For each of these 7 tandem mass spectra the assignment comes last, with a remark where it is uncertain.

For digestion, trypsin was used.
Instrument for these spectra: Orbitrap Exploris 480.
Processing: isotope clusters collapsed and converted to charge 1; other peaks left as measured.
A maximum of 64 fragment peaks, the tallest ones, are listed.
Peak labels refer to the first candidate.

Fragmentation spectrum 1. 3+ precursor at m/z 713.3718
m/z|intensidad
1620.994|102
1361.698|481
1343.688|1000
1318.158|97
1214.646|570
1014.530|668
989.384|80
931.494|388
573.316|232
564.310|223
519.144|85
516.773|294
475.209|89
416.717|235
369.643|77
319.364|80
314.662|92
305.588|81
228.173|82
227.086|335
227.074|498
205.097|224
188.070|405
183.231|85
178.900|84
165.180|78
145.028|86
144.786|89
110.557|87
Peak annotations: 205.097 y1; 416.717 b4^2+; 931.494 b5; 516.773 b6^2+; 573.316 b7^2+; 1361.698 b9; 1014.530 b6-18; 564.310 b7-18^2+; 1214.646 b8-18; 1343.688 b9-18
Possible peptides:
  [TMTpro]-FHQDVTLSEVMALSAW [90%]
Calculated monoisotopic mass: 2137.0839 Da
Explained intensity: 62%
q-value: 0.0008
Specificity: one end was not made by the enzyme

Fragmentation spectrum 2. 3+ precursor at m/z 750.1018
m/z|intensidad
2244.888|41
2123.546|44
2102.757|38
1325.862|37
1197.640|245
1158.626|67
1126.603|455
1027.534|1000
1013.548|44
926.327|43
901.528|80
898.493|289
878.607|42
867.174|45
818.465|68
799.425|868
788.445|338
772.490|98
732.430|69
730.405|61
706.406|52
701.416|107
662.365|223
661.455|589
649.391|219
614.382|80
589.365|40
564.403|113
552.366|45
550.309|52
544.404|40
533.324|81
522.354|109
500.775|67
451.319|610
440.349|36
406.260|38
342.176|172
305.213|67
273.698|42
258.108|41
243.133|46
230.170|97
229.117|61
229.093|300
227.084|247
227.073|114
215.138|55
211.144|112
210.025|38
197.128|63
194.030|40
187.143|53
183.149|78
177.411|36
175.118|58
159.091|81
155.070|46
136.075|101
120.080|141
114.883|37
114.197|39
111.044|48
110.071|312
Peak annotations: 451.319 y1; 564.403 y2; 661.455 y3; 533.324 b2; 662.365 b3; 799.425 b4; 898.493 b5; 1027.534 b6; 1126.603 b7; 1197.640 b8; 772.490 y4-18; 183.149 int. PL-28; 211.144 int. PL; 215.138 int. IE-28; 229.117 int. VE; 243.133 int. IE; 110.071 immonium H; 120.080 immonium F; 305.213 whole tag
Possible peptides:
  [TMTpro]-IDEHVEVAFIEPLK[TMTpro] picked at isotope +1 [99%]
Calculated monoisotopic mass: 2246.2808 Da
Explained intensity: 61%
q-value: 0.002

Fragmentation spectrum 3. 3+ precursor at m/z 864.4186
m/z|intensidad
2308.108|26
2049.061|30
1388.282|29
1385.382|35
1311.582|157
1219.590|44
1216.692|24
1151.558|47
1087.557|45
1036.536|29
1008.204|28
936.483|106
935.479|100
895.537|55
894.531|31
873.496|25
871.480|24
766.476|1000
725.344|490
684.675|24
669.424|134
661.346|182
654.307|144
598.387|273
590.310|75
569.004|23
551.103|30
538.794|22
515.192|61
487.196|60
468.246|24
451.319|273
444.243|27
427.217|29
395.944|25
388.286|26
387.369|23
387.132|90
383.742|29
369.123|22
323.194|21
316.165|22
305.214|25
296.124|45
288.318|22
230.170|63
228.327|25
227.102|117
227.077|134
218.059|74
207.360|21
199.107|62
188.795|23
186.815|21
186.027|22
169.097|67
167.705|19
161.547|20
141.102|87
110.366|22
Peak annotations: 451.319 y1; 598.387 y2; 669.424 y3; 766.476 y4; 383.742 y4^2+; 654.307 b3; 725.344 b4; 935.479 b6; 1036.536 b7; 1151.558 b8; 1311.582 b9; 590.310 b3-64; 661.346 b4-64; 871.480 b6-64; 1087.557 b8-64; 141.102 int. AP-28; 169.097 int. AP; 316.165 int. PAF; 427.217 int. PLTD; 515.192 int. PAC[Carbamidomethyl]N[Deamidated]A; 305.214 whole tag; 936.483 b6 iso1
Possible peptides:
  [TMTpro]-M[Oxidation]SDAPLTDC[Carbamidomethyl]PAC[Carbamidomethyl]N[Deamidated]APAFK[TMTpro] [80%]
  [TMTpro]-M[Oxidation]SDAPLTDC[Carbamidomethyl]PAC[Carbamidomethyl]NAPAFK[TMTpro] picked at isotope +1 [10%]
Deamidation and a 13C precursor both add about 1 Da.

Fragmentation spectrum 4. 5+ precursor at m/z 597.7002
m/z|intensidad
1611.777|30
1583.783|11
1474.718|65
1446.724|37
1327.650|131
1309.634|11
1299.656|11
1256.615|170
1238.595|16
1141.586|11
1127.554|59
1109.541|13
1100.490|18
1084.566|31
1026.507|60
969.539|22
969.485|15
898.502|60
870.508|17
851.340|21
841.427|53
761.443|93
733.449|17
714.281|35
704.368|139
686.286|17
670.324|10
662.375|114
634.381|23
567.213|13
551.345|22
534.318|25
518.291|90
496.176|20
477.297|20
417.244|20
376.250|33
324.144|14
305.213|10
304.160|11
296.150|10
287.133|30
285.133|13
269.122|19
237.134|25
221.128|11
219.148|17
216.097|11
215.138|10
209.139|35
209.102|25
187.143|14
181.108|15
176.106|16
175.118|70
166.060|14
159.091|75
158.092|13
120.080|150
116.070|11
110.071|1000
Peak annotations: 175.118 y1; 304.160 y2; 417.244 y3; 969.485 y8; 1026.507 y9; 1127.554 y10; 376.250 b1; 158.092 y1-17; 287.133 y2-17; 1109.541 y10-18; 1256.615 y11-18; 1238.595 b10-17; 1309.634 b11-17; 209.139 int. VH-28; 216.097 int. TGG; 237.134 int. VH; 285.133 int. FH; 296.150 int. HW-28; 324.144 int. HW; 110.071 immonium H; 120.080 immonium F; 159.091 immonium W; 305.213 whole tag
Possible peptides:
  [TMTpro]-AAGQ[Deamidated]VHVDGDAFHVFTGGTHWALER picked at isotope +1 [70%]
  [TMTpro]-AAGQVHVDGDAFHVFTGGTHWALER picked at isotope +2 [15%]
  none of these [15%]
Deamidation and a 13C precursor both add about 1 Da.

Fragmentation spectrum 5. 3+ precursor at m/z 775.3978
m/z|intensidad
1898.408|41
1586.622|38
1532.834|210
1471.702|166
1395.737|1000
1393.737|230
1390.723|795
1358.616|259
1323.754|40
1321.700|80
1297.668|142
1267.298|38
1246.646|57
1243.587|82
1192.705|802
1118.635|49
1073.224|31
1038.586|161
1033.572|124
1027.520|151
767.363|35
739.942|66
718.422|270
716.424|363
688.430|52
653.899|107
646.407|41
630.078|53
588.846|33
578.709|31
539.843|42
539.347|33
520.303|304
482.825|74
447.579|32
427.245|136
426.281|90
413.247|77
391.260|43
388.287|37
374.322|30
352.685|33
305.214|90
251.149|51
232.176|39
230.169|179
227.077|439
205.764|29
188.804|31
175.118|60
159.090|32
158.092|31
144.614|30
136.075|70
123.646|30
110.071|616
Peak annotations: none made
Possible peptides: unassigned

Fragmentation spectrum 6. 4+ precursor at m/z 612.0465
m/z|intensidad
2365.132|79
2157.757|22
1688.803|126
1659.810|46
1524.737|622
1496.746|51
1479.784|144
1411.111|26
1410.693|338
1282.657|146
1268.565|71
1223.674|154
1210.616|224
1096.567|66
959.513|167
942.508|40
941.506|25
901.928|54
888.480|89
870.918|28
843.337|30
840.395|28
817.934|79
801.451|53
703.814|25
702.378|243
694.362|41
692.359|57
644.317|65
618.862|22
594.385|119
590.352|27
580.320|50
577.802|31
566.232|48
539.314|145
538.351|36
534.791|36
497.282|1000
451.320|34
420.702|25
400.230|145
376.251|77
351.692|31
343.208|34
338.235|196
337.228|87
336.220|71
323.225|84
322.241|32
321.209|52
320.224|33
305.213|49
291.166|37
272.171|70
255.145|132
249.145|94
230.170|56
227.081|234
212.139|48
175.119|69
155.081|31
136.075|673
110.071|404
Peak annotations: 175.119 y1; 272.171 y2; 343.208 y3; 400.230 y4; 497.282 y5; 249.145 y5^2+; 376.251 b1; 539.314 b2; 702.378 b3; 801.451 b4; 888.480 b5; 959.513 b6; 1096.567 b7; 255.145 y2-17; 941.506 b6-18; 155.081 int. PG; 110.071 immonium H; 136.075 immonium Y; 305.213 whole tag; 942.508 b6-18 iso1
Possible peptides:
  [TMTpro]-AYYVSAHGAAENYN[Deamidated]MPGAPR picked at isotope +1 [45%]
  [TMTpro]-AYYVSAHGAAEN[Deamidated]YNMPGAPR picked at isotope +1 [40%]

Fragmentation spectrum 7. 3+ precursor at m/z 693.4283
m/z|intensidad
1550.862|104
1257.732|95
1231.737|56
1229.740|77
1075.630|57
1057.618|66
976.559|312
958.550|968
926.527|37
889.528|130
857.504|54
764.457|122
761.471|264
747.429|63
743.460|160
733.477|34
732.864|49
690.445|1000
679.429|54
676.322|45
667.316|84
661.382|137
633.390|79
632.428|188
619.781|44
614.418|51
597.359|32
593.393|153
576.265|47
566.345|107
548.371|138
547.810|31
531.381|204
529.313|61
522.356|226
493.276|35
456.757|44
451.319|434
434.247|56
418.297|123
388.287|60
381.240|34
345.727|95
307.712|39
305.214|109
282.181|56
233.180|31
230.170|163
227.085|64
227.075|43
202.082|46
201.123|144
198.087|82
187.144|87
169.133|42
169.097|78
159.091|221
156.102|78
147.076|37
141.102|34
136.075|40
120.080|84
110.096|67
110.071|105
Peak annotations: none made
Possible peptides: no reliable match